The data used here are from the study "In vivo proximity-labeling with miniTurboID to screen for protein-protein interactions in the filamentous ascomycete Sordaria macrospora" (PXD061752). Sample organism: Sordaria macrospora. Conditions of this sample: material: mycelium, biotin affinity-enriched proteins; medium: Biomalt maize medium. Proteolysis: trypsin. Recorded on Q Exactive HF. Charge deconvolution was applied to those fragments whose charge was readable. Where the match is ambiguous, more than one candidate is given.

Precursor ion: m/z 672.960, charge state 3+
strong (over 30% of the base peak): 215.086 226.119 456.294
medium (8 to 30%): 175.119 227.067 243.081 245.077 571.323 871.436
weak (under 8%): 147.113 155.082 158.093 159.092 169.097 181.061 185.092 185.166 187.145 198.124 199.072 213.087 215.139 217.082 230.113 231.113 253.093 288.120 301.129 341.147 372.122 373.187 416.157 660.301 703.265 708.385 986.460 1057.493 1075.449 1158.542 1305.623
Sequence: C(pyrocam)VEDPQFTADYHDPALR
Probability correct: 0.75
Assigned peaks: y4 (456.29), a2 (215.09), PQ internal (226.12), y1 (175.12), b2 (243.08), ED-H2O internal (227.07), ED internal (245.08), y5 (571.32), y7 (871.44), b3 (372.12), PQ-CO internal (198.12), y10 (1158.54), y6 (708.39), PQF internal (373.19), HD internal (253.09), ED-CO internal (217.08), y8 (986.46), y9 (1057.49), DPQ internal (341.15), DP-CO internal (185.09), PQFTAD internal (660.30), TAD internal (288.12), DYH internal (416.16), YH internal (301.13), y1-NH3 (158.09), DP internal (213.09), PA internal (169.10), y11 (1305.62)